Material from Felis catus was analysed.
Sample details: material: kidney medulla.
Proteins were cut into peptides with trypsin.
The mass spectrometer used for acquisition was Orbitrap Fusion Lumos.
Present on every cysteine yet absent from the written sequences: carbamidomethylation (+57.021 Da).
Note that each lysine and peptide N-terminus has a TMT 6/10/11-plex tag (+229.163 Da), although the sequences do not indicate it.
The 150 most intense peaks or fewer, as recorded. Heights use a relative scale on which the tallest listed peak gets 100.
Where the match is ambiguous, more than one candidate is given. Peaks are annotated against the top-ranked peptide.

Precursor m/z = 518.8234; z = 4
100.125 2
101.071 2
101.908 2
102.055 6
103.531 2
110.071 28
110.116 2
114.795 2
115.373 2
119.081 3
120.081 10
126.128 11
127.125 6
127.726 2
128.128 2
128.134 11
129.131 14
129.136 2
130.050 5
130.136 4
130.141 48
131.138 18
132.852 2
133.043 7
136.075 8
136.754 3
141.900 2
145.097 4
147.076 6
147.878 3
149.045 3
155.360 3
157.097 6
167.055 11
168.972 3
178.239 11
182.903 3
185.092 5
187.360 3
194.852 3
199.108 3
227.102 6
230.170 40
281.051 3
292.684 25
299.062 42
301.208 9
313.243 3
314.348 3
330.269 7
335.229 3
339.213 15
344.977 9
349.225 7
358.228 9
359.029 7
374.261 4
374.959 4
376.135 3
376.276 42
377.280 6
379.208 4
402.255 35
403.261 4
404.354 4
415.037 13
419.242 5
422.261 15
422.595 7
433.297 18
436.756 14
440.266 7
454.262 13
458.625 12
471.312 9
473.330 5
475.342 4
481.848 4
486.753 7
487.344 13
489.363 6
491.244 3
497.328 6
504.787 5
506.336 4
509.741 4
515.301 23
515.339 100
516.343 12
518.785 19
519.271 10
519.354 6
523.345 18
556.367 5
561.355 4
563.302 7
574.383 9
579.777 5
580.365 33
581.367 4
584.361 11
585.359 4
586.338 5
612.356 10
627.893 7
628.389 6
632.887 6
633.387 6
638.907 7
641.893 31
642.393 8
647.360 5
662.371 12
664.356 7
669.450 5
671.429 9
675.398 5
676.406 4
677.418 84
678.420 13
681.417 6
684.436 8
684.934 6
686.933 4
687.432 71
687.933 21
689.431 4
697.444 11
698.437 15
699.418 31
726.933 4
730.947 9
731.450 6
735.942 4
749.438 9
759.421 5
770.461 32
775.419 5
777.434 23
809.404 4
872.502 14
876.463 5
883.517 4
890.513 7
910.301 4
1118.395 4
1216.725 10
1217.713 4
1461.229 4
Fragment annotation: y1 +K 376.28, y2 +F 523.35, y3 +G 580.37, y4 +P 677.42, y4++ 339.21, y6++ +KL 574.38, y7++ +E 638.91, y8++ +P 687.43, y8+++ 458.63, y9++ +S 730.95, b1 +A 301.21, b2 +T 402.26, b3 +L 515.34, b5 +PS 699.42, b8++ +PEK 641.89, b9++ +L 698.44, b3-H2O 497.33, b5-H2O 681.42, b8-H2O++ 632.89, b9-H2O++ 689.43, a2 374.26, a3 487.34, a5 671.43, int(PS-CO) 157.10, int(PS) 185.09, int(PE-CO) 199.11, int(PE) 227.10, int(PEK) 584.36, int(PEKL) 697.44, immonium E 102.06, immonium F 120.08, tag ion 230.17, reporter 126.13, reporter 127.13, reporter 128.13, reporter 128.13, reporter 129.13, reporter 129.14, reporter 130.14, reporter 130.14, reporter 131.14, y1 iso1 377.28, b2 iso1 403.26, b3 iso1 516.34, y3 iso1 581.37, int(PEK) iso1 585.36, b8-H2O++ iso1 633.39, b8++ iso1 642.39, y4 iso1 678.42, y8++ iso1 687.93, y9++ iso1 731.45
Top candidate: ATLPSPEKLPGFK
Certainty: 0.99
Other contenders: n/a
Mods: only the fixed ones
Explained intensity: 55%
Cleavages seen: 12 of 12
Neutral mass: 2071.264 Da
Order taken from the database: none